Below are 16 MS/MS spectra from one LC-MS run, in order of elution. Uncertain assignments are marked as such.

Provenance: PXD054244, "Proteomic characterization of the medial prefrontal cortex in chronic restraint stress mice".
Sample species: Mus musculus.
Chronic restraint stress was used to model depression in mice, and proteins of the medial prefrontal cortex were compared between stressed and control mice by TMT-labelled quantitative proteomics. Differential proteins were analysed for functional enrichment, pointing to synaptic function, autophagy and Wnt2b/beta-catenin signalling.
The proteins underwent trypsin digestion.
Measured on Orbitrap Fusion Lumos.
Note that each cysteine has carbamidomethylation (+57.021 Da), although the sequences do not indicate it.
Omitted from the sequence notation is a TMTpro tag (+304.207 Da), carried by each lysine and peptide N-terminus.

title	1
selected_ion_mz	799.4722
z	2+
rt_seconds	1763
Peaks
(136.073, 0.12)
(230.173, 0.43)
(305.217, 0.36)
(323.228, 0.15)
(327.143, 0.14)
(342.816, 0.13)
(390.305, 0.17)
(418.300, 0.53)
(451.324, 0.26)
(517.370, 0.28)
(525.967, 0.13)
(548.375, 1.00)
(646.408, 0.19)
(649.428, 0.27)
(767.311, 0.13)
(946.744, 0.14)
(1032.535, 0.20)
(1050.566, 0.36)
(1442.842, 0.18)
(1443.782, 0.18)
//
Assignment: LVESSETPK (confidence 99%)
Mods: only the fixed ones; Chemical formula: C58[13C]14H122N12[15N]4O23; Measured neutral mass: 1596.930 Da; Order not fixed by the main ion series: S4-E6
Annotation: 451.324 is y1 +K, 548.375 is y2 +P, 649.428 is y3 +T, 418.300 is b1 +L, 517.370 is b2 +V, 646.408 is b3 +E, 1050.566 is b7, 390.305 is a1, 305.217 is tag ion

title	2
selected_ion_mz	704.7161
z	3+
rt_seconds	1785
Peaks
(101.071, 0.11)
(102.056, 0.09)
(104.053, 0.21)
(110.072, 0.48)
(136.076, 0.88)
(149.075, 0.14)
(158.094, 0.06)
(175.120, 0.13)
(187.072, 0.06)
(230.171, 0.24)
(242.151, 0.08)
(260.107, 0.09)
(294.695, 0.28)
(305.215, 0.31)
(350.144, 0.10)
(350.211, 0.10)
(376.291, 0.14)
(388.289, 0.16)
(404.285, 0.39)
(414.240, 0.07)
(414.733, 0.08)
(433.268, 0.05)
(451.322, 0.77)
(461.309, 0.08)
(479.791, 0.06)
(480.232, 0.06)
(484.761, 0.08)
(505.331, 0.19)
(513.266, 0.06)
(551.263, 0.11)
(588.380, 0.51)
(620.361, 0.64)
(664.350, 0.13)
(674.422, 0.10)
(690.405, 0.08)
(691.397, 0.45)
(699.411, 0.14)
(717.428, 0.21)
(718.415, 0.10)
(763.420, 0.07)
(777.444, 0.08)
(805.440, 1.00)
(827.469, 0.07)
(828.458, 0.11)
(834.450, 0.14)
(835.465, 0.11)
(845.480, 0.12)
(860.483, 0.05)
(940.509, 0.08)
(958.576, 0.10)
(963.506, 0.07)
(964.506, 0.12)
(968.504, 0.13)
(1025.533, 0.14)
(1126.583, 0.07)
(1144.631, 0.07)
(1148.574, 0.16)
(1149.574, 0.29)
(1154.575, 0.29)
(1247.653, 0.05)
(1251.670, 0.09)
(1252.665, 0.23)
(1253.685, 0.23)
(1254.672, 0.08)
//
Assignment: VTDANYGELQEHK (confidence 99%)
Mods: only the fixed ones; Chemical formula: C80[13C]14H148N20[15N]4O30; Measured neutral mass: 2111.126 Da; Order not fixed by the main ion series: none
Annotation: 451.322 is y1 +K, 588.380 is y2 +H, 294.695 is y2²⁺, 717.428 is y3 +E, 845.480 is y4 +Q, 958.576 is y5 +L, 479.791 is y5²⁺, 1144.631 is y7 +GE, 404.285 is b1 +V, 505.331 is b2 +T, 620.361 is b3 +D, 691.397 is b4 +A, 805.440 is b5 +N, 968.504 is b6 +Y, 1025.533 is b7 +G, 1154.575 is b8 +E, 699.411 is y3-H2O, 350.211 is y3-H2O²⁺, 827.469 is y4-H2O, 828.458 is y4-NH3, 414.240 is y4-H2O²⁺, 414.733 is y4-NH3²⁺, 376.291 is a1, 777.444 is a5, 940.509 is a6, 1126.583 is a8, 187.072 is int DA, 242.151 is int LQ, 101.071 is imm Q, 102.056 is imm E, 110.072 is imm H, 136.076 is imm Y, 305.215 is tag ion

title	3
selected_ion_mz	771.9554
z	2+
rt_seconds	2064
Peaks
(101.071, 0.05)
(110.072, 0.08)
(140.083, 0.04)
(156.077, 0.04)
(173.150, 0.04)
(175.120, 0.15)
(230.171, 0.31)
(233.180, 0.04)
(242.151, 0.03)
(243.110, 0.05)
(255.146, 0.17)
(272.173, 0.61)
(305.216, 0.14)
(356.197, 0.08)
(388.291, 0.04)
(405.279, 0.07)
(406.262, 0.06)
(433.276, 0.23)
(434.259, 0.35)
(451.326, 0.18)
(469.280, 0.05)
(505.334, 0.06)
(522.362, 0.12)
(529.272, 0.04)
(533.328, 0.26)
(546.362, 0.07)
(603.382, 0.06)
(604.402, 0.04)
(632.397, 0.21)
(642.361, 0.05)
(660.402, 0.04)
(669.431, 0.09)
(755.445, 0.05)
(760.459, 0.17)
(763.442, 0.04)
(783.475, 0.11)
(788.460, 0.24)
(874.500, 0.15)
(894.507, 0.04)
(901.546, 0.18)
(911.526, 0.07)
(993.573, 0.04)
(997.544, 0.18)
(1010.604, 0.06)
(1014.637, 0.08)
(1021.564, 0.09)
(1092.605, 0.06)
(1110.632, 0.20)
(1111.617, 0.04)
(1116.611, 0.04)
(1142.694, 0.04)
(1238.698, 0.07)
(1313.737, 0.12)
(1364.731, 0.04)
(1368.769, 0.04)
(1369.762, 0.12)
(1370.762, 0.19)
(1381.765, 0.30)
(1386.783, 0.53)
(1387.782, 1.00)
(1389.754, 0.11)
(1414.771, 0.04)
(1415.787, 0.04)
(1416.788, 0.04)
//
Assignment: QLGGQLIQEPR (confidence 99%)
Mods: only the fixed ones; Chemical formula: C61[13C]7H116N18[15N]2O20; Measured neutral mass: 1541.896 Da; Order not fixed by the main ion series: none
Annotation: 175.120 is y1 +R, 272.173 is y2 +P, 529.272 is y4 +QE, 642.361 is y5 +I, 755.445 is y6 +L, 997.544 is y9 +GGQ, 1110.632 is y10 +L, 433.276 is b1 +Q, 546.362 is b2 +L, 603.382 is b3 +G, 660.402 is b4 +G, 788.460 is b5 +Q, 901.546 is b6 +L, 1014.637 is b7 +I, 1142.694 is b8 +Q, 255.146 is y2-NH3, 405.279 is a1, 763.442 is p-NH3²⁺, 243.110 is int GGQ, 356.197 is int LGGQ, 101.071 is imm Q, 305.216 is tag ion
Probably mixed in: EVVQNFAK [z=2] - 522.362 is y2, 533.328 is b2, 632.397 is b3, 669.431 is y3, 760.459 is b4, 783.475 is y4, 874.500 is b5, 911.526 is y5, 1010.604 is y6, 1021.564 is b6, 1092.605 is b7

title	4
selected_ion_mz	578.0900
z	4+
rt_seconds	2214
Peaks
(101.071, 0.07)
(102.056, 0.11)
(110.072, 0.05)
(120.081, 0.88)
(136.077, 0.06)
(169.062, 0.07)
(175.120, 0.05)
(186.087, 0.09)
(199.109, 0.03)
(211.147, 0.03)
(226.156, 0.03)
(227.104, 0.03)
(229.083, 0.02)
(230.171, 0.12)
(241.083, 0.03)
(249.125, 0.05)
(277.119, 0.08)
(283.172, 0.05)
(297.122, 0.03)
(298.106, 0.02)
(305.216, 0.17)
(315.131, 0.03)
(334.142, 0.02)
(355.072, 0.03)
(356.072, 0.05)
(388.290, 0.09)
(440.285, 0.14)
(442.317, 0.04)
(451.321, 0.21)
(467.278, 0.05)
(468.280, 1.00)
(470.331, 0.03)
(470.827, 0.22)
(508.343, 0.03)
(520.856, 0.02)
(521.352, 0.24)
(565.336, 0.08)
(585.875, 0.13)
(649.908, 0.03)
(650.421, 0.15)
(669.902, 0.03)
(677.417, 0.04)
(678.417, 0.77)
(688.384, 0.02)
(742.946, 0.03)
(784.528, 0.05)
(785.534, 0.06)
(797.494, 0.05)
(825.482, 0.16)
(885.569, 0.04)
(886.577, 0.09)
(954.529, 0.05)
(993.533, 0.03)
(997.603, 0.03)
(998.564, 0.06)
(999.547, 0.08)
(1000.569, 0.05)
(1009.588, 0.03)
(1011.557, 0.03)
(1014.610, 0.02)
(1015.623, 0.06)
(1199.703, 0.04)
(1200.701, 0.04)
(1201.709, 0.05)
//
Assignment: YPLFEGQETGKK (confidence 99%)
Mods: only the fixed ones; Chemical formula: C88[13C]21H172N18[15N]6O29; Measured neutral mass: 2308.331 Da; Order not fixed by the main ion series: none
Annotation: 451.321 is y1 +K, 442.317 is y2²⁺ +K, 470.827 is y3²⁺ +G, 521.352 is y4²⁺ +T, 585.875 is y5²⁺ +E, 649.908 is y6²⁺ +Q, 468.280 is b1 +Y, 565.336 is b2 +P, 678.417 is b3 +L, 825.482 is b4 +F, 954.529 is b5 +E, 1011.557 is b6 +G, 669.902 is y7-NH3²⁺, 993.533 is b6-H2O, 440.285 is a1, 650.421 is a3, 797.494 is a4, 186.087 is int GQ, 211.147 is int PL, 249.125 is int FE-CO, 277.119 is int FE, 297.122 is int EGQ-H2O, 315.131 is int EGQ, 334.142 is int FEG, 101.071 is imm Q, 102.056 is imm E, 120.081 is imm F, 136.077 is imm Y, 305.216 is tag ion

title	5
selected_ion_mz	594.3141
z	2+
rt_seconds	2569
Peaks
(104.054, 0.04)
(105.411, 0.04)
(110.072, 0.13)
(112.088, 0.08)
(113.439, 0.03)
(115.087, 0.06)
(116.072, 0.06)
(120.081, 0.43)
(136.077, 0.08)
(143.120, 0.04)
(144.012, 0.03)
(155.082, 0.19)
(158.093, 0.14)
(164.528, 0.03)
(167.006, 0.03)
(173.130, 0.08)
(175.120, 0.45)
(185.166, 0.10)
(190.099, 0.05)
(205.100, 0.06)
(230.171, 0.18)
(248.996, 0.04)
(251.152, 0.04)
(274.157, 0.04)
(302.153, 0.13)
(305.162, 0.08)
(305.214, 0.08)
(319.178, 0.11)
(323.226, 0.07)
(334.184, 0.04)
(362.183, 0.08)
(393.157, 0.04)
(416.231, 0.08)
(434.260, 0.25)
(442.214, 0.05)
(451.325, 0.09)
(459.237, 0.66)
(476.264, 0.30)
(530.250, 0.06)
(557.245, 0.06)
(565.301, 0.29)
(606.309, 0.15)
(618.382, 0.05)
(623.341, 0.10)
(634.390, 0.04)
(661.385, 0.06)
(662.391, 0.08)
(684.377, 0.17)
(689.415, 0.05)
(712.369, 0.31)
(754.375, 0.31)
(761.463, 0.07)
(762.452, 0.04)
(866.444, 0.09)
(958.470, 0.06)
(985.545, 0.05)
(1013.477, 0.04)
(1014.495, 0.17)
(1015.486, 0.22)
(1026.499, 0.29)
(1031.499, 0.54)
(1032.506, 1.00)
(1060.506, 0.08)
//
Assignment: EMFPGFR (confidence 95%)
Mods: only the fixed ones; Chemical formula: C49[13C]7H83N11[15N]2O13S; Measured neutral mass: 1186.614 Da; Order not fixed by the main ion series: P4-G5
Annotation: 175.120 is y1 +R, 476.264 is y4 +PGF, 754.375 is y6 +MF, 434.260 is b1 +E, 565.301 is b2 +M, 712.369 is b3 +F, 866.444 is b5 +PG, 158.093 is y1-NH3, 305.162 is y2-NH3, 362.183 is y3-NH3, 459.237 is y4-NH3, 606.309 is y5-NH3, 684.377 is a3, 155.082 is int PG, 205.100 is int GF, 302.153 is int FPG, 104.054 is imm M, 112.088 is imm R-NH3, 120.081 is imm F, 305.214 is tag ion

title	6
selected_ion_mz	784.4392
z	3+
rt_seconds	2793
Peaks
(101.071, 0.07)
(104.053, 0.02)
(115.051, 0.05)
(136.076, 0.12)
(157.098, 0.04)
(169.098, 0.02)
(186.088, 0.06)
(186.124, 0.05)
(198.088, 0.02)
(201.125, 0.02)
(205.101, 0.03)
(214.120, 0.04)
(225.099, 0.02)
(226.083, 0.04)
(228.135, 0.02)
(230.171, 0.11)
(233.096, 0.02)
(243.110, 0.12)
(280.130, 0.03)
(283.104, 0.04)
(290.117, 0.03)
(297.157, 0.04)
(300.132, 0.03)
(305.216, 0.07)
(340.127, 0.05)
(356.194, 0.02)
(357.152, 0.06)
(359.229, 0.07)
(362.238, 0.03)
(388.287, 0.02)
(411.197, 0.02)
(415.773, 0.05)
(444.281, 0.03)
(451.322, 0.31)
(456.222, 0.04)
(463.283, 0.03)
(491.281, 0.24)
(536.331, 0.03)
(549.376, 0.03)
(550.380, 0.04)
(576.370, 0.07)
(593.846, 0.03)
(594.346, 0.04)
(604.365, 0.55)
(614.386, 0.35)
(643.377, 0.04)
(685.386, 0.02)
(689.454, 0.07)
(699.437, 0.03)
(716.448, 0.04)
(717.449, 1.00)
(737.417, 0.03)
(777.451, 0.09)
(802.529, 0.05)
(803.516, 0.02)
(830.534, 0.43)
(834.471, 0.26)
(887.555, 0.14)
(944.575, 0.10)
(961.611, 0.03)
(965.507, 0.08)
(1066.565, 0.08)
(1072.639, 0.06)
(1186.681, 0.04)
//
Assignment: GEILIGGQNVTMGYYK (confidence 99%)
Mods: only the fixed ones; Chemical formula: C94[13C]14H173N21[15N]4O30S; Measured neutral mass: 2350.296 Da; Order not fixed by the main ion series: none
Annotation: 451.322 is y1 +K, 614.386 is y2 +Y, 777.451 is y3 +Y, 834.471 is y4 +G, 965.507 is y5 +M, 1066.565 is y6 +T, 362.238 is b1 +G, 491.281 is b2 +E, 604.365 is b3 +I, 717.449 is b4 +L, 830.534 is b5 +I, 887.555 is b6 +G, 944.575 is b7 +G, 1072.639 is b8 +Q, 1186.681 is b9 +N, 699.437 is b4-H2O, 463.283 is a2, 576.370 is a3, 689.454 is a4, 115.051 is int GG, 186.088 is int GQ, 186.124 is int NV-CO, 201.125 is int VT, 205.101 is int TM-CO, 214.120 is int NV, 228.135 is int IGG, 233.096 is int TM, 243.110 is int QN, 290.117 is int TMG, 300.132 is int GQN, 356.194 is int IGGQ, 357.152 is int GGQN, 101.071 is imm Q, 104.053 is imm M, 136.076 is imm Y, 305.216 is tag ion

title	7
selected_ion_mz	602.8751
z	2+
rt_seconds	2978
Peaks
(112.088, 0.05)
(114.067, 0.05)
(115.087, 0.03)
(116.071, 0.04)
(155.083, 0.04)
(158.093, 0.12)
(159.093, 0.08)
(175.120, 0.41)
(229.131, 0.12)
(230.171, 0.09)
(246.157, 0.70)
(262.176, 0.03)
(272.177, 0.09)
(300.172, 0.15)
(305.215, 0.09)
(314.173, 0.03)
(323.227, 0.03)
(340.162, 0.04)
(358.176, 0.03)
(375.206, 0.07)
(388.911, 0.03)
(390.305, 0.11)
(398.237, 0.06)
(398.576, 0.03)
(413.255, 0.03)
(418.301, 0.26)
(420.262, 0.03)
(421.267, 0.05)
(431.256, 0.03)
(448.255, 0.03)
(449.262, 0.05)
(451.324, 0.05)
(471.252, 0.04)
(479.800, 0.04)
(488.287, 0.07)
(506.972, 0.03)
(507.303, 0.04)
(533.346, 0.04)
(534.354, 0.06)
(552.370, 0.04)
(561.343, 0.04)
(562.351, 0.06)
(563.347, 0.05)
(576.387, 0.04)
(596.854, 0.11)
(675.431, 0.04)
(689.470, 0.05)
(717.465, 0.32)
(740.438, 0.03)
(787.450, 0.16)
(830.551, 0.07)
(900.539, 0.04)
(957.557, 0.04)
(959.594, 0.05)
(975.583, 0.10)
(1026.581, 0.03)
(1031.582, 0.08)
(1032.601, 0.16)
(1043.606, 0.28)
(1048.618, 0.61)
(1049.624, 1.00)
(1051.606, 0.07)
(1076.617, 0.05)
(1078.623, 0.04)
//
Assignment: LWIIEAR (confidence 95%)
Mods: only the fixed ones; Chemical formula: C51[13C]7H94N12[15N]2O13; Measured neutral mass: 1203.736 Da; Order not fixed by the main ion series: W2-I3
Annotation: 175.120 is y1 +R, 246.157 is y2 +A, 488.287 is y4 +IE, 787.450 is y6 +WI, 418.301 is b1 +L, 717.465 is b3 +WI, 830.551 is b4 +I, 959.594 is b5 +E, 158.093 is y1-NH3, 229.131 is y2-NH3, 358.176 is y3-NH3, 390.305 is a1, 576.387 is a2, 689.470 is a3, 314.173 is int IEA, 413.255 is int WII, 112.088 is imm R-NH3, 159.093 is imm W, 305.215 is tag ion

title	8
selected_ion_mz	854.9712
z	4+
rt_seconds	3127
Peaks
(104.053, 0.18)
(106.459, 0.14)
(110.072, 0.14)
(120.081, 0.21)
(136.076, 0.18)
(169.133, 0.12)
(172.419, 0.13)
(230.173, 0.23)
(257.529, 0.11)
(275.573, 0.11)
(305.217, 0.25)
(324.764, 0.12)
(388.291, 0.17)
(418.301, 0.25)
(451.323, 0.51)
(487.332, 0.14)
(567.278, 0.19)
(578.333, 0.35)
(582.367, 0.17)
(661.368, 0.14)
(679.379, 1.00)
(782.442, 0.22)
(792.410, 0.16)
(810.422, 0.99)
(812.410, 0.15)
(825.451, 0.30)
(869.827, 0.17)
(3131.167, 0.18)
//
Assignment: LCTMPPVGTDLNTVKDQLNEMK (confidence 90%)
Mods: only the fixed ones; Chemical formula: C129[13C]21H253N31[15N]6O45S3; Measured neutral mass: 3415.856 Da; Order not fixed by the main ion series: P5-L18, N19-E20
Annotation: 451.323 is y1 +K, 582.367 is y2 +M, 825.451 is y4 +NE, 869.827 is y18³⁺, 418.301 is b1 +L, 578.333 is b2 +C, 679.379 is b3 +T, 810.422 is b4 +M, 661.368 is b3-H2O, 792.410 is b4-H2O, 567.278 is int PPVGTD, 104.053 is imm M, 305.217 is tag ion

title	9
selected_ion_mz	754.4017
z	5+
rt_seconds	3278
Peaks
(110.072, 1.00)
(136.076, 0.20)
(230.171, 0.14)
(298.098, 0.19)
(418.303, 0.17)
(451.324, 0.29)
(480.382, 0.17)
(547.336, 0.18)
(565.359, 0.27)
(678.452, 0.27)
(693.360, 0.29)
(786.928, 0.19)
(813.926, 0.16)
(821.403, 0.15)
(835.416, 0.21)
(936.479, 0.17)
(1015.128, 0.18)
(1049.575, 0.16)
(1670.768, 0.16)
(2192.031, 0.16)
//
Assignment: ICDAATIHCLLEQELAHAVNACSHALNK (confidence 90%)
Mods: only the fixed ones; Chemical formula: C148[13C]14H265N43[15N]4O49S3; Measured neutral mass: 3766.972 Da; Order not fixed by the main ion series: C2-D3, H8-L11, E12-A25
Annotation: 451.324 is y1 +K, 565.359 is y2 +N, 678.452 is y3 +L, 418.303 is b1 +I, 693.360 is b3 +CD, 835.416 is b5 +AA, 936.479 is b6 +T, 1049.575 is b7 +I, 786.928 is b11²⁺, 298.098 is int HC, 110.072 is imm H

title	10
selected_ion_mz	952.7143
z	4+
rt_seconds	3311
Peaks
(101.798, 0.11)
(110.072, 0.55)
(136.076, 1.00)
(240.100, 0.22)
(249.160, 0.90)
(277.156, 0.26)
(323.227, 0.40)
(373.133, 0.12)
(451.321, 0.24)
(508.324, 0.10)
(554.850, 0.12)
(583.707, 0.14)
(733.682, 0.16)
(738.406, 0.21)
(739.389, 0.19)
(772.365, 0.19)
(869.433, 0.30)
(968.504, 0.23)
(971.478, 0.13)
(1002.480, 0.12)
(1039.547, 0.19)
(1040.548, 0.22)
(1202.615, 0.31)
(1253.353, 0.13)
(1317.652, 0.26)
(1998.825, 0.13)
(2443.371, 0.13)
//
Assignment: YIEQATVHSSMNEMLEEGHDYAVMLYTWR (confidence 60%)
Measured neutral mass: 3806.828 Da
Annotation: 738.406 is y5, 869.433 is y6 +M, 968.504 is y7 +V, 1039.547 is y8 +A, 1202.615 is y9 +Y, 1317.652 is y10 +D, 249.160 is int LY-CO, 277.156 is int LY, 110.072 is imm H, 136.076 is imm Y, 1040.548 is y8 13C

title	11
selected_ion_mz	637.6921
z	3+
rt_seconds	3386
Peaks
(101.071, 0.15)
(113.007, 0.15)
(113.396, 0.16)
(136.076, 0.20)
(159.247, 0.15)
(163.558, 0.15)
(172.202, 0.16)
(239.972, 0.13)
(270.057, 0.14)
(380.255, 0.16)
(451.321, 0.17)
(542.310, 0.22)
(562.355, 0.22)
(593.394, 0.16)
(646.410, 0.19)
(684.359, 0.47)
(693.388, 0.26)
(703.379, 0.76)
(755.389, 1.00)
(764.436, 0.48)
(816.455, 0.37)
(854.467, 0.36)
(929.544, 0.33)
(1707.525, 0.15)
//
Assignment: YSEAVQLLSAELQR (confidence 90%)
Mods: only the fixed ones; Chemical formula: C78[13C]7H140N20[15N]2O27; Measured neutral mass: 1910.054 Da; Order not fixed by the main ion series: Y1-E3, S9-R14
Annotation: 703.379 is y6, 816.455 is y7 +L, 929.544 is y8 +L, 684.359 is b3 +YSE, 755.389 is b4 +A, 854.467 is b5 +V, 101.071 is imm Q, 136.076 is imm Y

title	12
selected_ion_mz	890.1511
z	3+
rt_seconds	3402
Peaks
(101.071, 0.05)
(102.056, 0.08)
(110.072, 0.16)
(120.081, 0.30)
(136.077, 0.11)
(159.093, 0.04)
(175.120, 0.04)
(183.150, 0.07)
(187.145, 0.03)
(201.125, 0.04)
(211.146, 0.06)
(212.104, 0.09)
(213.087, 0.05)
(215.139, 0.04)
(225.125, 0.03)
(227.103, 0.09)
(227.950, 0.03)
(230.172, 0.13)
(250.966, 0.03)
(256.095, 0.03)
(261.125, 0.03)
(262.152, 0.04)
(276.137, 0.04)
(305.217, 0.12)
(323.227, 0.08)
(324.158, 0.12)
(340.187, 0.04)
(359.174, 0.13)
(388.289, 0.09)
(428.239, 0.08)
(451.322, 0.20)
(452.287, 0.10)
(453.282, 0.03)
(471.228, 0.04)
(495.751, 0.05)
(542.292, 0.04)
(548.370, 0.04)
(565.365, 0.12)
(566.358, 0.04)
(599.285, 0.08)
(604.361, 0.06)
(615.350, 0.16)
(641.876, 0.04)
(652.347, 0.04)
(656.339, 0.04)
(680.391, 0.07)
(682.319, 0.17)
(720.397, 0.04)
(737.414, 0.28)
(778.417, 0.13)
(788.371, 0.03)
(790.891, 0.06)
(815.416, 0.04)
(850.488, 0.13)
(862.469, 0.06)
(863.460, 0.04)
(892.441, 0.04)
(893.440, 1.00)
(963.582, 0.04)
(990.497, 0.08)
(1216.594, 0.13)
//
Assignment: FYYDPPEFQTIIIGDNK (confidence 99%)
Mods: only the fixed ones; Chemical formula: C114[13C]14H188N22[15N]4O35; Measured neutral mass: 2667.431 Da; Order not fixed by the main ion series: P6-E7, F8-I11
Annotation: 451.322 is y1 +K, 565.365 is y2 +N, 680.391 is y3 +D, 737.414 is y4 +G, 850.488 is y5 +I, 963.582 is y6 +I, 452.287 is b1 +F, 615.350 is b2 +Y, 778.417 is b3 +Y, 893.440 is b4 +D, 990.497 is b5 +P, 1216.594 is b7 +PE, 720.397 is y4-NH3, 187.145 is int TI-CO, 213.087 is int DP, 215.139 is int TI, 227.103 is int PE, 276.137 is int FQ, 324.158 is int PPE, 471.228 is int PPEF, 599.285 is int PPEFQ, 101.071 is imm Q, 102.056 is imm E, 120.081 is imm F, 136.077 is imm Y, 305.217 is tag ion

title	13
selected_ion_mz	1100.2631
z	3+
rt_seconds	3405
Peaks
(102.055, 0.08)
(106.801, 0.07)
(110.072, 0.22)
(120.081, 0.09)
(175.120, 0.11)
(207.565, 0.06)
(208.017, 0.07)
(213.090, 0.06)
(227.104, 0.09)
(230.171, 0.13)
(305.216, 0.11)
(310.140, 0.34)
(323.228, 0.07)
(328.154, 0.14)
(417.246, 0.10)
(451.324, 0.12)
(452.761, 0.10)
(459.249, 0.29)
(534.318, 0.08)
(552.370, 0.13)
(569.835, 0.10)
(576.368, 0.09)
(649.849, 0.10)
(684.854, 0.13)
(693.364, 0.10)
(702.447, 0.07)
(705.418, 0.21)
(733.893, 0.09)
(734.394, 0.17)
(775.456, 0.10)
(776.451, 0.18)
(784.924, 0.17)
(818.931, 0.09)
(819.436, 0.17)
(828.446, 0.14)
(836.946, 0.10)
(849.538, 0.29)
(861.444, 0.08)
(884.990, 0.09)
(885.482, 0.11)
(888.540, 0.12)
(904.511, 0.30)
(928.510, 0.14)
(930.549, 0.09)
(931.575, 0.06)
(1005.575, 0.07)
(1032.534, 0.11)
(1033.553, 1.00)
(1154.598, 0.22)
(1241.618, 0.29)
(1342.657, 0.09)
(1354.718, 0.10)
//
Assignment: ASLEAGAEPETIITSGLISPEGLAIDHFR (confidence 90%)
Mods: only the fixed ones; Chemical formula: C140[13C]7H237N35[15N]2O48; Measured neutral mass: 3297.767 Da; Order not fixed by the main ion series: A1-L3, G6-A7, P9-L17, P20-E21, G22-D26, H27-F28
Annotation: 175.120 is y1 +R, 459.249 is y3 +HF, 928.510 is y8, 1154.598 is y10 +PE, 1241.618 is y11 +S, 1354.718 is y12 +I, 576.368 is b3 +ASL, 705.418 is b4 +E, 776.451 is b5 +A, 904.511 is b7 +GA, 1033.553 is b8 +E, 227.104 is int EP, 310.140 is int PET-H2O, 328.154 is int PET, 102.055 is imm E, 110.072 is imm H, 120.081 is imm F, 305.216 is tag ion

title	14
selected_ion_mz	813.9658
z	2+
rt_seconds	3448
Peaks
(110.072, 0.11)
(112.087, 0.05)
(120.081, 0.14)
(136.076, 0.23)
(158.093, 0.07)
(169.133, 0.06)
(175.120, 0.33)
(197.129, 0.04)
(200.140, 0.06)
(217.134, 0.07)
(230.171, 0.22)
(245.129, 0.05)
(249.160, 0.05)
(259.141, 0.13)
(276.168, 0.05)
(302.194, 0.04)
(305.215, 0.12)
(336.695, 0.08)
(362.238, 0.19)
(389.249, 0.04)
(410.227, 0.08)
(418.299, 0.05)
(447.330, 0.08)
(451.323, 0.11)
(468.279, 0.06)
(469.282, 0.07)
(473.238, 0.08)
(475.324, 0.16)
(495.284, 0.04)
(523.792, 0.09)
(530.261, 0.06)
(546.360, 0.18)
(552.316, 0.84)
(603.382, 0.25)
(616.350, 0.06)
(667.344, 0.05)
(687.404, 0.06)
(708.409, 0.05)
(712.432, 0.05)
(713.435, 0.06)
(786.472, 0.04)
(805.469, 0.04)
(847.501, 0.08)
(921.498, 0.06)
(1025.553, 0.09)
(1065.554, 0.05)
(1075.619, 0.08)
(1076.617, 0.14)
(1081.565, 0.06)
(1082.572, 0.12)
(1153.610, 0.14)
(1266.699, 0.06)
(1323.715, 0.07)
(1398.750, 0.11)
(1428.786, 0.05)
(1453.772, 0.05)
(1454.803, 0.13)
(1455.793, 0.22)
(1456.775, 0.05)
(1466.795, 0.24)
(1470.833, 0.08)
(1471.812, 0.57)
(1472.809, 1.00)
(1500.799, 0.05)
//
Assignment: GLAGPFLDYLTR (confidence 99%)
Mods: only the fixed ones; Chemical formula: C70[13C]7H120N16[15N]2O20; Measured neutral mass: 1625.917 Da; Order not fixed by the main ion series: P5-F6
Annotation: 175.120 is y1 +R, 276.168 is y2 +T, 389.249 is y3 +L, 552.316 is y4 +Y, 667.344 is y5 +D, 1081.565 is y9, 362.238 is b1 +G, 475.324 is b2 +L, 546.360 is b3 +A, 603.382 is b4 +G, 847.501 is b6 +PF, 1075.619 is b8 +LD, 158.093 is y1-NH3, 259.141 is y2-NH3, 447.330 is a2, 473.238 is int PFLD, 112.087 is imm R-NH3, 120.081 is imm F, 136.076 is imm Y, 305.215 is tag ion

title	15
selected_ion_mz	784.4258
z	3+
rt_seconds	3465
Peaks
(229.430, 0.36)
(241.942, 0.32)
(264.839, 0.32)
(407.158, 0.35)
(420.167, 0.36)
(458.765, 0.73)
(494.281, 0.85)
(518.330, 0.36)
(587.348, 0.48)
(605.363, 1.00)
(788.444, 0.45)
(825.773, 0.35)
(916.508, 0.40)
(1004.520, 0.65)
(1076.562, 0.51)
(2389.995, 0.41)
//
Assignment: AAASLDTAALSATDMALALNR (confidence 60%)
Measured neutral mass: 2350.256 Da
Annotation: 788.444 is y7, 1004.520 is y9 +TD, 518.330 is b3 +AAA, 605.363 is b4 +S, 587.348 is b4-H2O, 916.508 is b7-H2O

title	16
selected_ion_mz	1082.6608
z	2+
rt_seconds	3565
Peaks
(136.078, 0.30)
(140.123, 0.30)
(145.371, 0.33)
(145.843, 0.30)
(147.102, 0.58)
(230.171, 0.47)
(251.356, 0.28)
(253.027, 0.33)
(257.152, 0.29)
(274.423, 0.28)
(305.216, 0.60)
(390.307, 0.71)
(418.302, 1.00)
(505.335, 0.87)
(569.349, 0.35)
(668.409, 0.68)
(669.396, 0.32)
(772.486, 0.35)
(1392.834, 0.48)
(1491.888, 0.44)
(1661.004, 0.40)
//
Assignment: LSPAVLLQGLAEVPIPSR (confidence 90%)
Mods: only the fixed ones; Chemical formula: C93[13C]7H171N23[15N]2O27; Measured neutral mass: 2163.307 Da; Order not fixed by the main ion series: P3-A4, L6-E12, P14-R18
Annotation: 569.349 is y5, 668.409 is y6 +V, 1392.834 is y13, 1491.888 is y14 +V, 418.302 is b1 +L, 505.335 is b2 +S, 772.486 is b5 +PAV, 390.307 is a1, 305.216 is tag ion